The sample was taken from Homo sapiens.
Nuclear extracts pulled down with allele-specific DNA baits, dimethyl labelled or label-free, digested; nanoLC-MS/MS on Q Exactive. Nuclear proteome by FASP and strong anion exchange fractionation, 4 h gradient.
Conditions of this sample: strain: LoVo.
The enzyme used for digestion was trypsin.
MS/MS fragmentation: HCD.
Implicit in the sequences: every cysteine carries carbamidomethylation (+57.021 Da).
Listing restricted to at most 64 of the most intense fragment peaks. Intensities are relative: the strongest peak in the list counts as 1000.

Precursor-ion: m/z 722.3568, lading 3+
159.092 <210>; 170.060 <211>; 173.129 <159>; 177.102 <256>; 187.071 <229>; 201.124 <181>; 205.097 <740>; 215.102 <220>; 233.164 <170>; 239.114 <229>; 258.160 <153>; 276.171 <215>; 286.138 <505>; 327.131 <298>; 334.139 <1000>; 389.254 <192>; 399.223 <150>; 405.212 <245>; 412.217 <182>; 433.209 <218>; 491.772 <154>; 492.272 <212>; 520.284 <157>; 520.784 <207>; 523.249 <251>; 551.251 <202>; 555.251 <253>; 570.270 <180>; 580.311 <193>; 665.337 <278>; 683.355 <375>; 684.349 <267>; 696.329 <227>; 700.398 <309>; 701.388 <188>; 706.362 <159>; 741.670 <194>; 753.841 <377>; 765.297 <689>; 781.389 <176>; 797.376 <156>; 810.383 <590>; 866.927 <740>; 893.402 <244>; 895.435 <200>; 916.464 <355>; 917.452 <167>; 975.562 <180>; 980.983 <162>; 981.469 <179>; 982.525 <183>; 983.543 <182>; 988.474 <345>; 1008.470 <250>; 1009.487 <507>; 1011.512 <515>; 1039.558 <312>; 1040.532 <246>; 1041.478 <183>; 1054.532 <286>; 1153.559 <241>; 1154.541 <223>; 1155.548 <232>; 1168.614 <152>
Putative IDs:
- FGEVLIDTHLFKPCCSNK 99%
Molecular formula: C96H149N25O28S2 | Theoretical neutral mass: 2164.0445 Da | Error: +1.9 ppm | Intensity explained: 42% | Bond coverage: 10 of 17 | Precursor neutral mass: 2164.049 Da
Ions assigned:
177.102 → a2
205.097 → b2
286.138 → GEV internal
334.139 → b3
389.254 → LFK internal
399.223 → GEVL internal
405.212 → a4
433.209 → b4
696.329 → y11^2
753.841 → y12^2
765.297 → y6
810.383 → y13^2
866.927 → y14^2
893.402 → y7
916.464 → y15^2
980.983 → y16^2
1009.487 → y17^2
1153.559 → y9